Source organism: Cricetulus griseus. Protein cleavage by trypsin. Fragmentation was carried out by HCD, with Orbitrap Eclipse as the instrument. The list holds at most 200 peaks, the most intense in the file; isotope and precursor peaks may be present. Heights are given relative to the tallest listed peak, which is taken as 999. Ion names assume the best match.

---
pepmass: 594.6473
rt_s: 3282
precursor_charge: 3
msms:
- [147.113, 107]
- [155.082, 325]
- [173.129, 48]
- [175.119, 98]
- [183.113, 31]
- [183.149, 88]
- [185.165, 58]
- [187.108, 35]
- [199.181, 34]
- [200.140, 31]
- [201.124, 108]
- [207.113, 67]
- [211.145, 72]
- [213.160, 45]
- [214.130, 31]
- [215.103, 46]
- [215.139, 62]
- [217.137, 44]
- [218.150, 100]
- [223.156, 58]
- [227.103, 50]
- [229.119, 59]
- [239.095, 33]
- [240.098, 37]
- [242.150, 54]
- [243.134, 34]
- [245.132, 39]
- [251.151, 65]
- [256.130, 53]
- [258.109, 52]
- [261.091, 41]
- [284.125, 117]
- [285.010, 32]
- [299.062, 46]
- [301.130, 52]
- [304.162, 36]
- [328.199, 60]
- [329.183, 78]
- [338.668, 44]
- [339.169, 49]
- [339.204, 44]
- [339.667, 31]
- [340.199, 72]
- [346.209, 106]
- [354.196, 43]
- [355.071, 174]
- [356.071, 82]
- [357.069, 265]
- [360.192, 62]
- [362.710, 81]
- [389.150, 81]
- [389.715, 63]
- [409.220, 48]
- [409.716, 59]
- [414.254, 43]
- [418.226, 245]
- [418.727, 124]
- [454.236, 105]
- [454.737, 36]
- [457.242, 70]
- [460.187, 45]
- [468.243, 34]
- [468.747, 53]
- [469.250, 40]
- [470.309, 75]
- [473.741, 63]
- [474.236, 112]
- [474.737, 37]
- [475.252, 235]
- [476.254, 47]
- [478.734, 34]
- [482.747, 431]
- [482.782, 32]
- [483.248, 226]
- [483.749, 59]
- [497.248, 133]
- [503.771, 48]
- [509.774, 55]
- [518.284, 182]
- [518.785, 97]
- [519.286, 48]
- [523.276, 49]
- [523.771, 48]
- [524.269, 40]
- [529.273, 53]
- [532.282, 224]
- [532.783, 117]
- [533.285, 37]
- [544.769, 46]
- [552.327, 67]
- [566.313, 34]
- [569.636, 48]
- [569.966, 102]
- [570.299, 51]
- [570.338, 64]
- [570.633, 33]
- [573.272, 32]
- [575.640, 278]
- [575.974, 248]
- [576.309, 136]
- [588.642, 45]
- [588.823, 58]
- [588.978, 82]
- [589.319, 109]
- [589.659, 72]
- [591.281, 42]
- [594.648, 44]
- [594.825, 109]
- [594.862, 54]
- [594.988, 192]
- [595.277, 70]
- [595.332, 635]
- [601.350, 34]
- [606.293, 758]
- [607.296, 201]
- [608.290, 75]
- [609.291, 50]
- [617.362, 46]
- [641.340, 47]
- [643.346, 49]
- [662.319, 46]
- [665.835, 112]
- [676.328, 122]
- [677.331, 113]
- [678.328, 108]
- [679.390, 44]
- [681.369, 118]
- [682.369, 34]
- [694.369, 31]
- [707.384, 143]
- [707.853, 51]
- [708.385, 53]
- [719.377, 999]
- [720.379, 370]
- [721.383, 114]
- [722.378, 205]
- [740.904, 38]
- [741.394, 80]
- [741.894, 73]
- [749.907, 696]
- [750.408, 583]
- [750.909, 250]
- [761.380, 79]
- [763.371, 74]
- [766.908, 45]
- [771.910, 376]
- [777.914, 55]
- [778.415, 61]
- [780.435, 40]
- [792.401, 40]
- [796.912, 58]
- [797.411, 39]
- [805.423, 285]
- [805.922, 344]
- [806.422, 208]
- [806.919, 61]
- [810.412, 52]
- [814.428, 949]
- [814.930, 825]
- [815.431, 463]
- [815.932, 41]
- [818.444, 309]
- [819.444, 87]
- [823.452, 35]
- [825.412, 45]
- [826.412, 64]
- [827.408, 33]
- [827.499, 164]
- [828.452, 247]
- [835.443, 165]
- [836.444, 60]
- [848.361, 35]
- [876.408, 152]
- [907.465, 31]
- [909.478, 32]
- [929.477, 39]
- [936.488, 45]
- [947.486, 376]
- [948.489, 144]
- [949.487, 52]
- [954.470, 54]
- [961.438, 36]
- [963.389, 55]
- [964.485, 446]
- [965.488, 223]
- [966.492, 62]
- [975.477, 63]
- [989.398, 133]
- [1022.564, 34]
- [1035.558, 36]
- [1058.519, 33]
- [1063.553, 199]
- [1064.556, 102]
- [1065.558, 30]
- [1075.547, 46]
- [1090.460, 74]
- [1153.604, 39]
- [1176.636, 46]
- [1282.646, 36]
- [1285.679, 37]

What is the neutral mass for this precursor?
Taking the proton mass 1.00728 off the m/z and then multiplying by 3 gives 1780.920 Da.

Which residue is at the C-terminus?
Lysine, symbol K.

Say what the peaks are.
y1 at 147.113, b2 at 155.082, internal-PL-CO at 183.149, internal-VI-CO at 185.165, y2-H2O at 200.140, y2-NH3 at 201.124, internal-PL at 211.145, internal-VI at 213.160, internal-GR at 214.130, internal-IM-CO at 217.137, y2 at 218.150, internal-PE at 227.103, internal-EV at 229.119, internal-QE-H2O at 240.098, internal-LQ at 242.150, internal-IM at 245.132, a3 at 256.130, internal-QE at 258.109, internal-ME at 261.091, b3 at 284.125, y3-H2O at 328.199, y3-NH3 at 329.183, internal-PLQ at 339.204, y3 at 346.209, b7++ at 354.196, y6++ at 360.192, internal-MEQ at 389.150, b8-H2O++ at 409.220, b8-NH3++ at 409.716, b8++ at 418.226, b8++ isotope at 418.727, y4-H2O at 457.242, internal-MEQA at 460.187, internal-PLQE at 468.243, a5 at 469.250, b9-H2O++ at 473.741, b9-NH3++ at 474.236, b9-NH3++ isotope at 474.737, y4 at 475.252, y4 isotope at 476.254, b9++ at 482.747, b9++ isotope at 483.248, b9++ 2nd isotope at 483.749, b5 at 497.248, b10-H2O++ at 523.276, b10-NH3++ at 523.771, b10-NH3++ isotope at 524.269, y9-H2O++ at 529.273, b10++ at 532.282, b10++ isotope at 532.783, b10++ 2nd isotope at 533.285, y15+++ at 575.640, y15+++ isotope at 575.974, y15+++ 2nd isotope at 576.309, precursor-H2O+++ at 588.642, b11++ at 588.823, precursor-H2O+++ isotope at 588.978, precursor+++ at 594.648, y5 at 606.293, y5 isotope at 607.296, y11++ at 643.346, a7 at 679.390, b7 at 707.384, b7 isotope at 708.385, y6 at 719.377, y6 isotope at 720.379, y6 2nd isotope at 721.383, y13-H2O++ at 740.904, y13-NH3++ at 741.394, y13-NH3++ isotope at 741.894, y13++ at 749.907, y13++ isotope at 750.408, y13++ 2nd isotope at 750.909, y14-H2O++ at 805.423, y14-NH3++ at 805.922, y14-NH3++ isotope at 806.422, y14-NH3++ 2nd isotope at 806.919, y14++ at 814.428, y14++ isotope at 814.930, y14++ 2nd isotope at 815.431, y14++ 3rd isotope at 815.932, y7 at 818.444, y7 isotope at 819.444, b8 at 835.443, b8 isotope at 836.444, y8-H2O at 929.477, a9 at 936.488, y8 at 947.486, y8 isotope at 948.489, y8 2nd isotope at 949.487, b9 at 964.485, b9 isotope at 965.488, b9 2nd isotope at 966.492, a10 at 1035.558, y9-NH3 at 1058.519, b10 at 1063.553, b10 isotope at 1064.556, b10 2nd isotope at 1065.558, y9 at 1075.547, b11 at 1176.636, y11 at 1285.679

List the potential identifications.
GPEGRPLQEVIMEQAK
Assignment confidence: very strong, 99%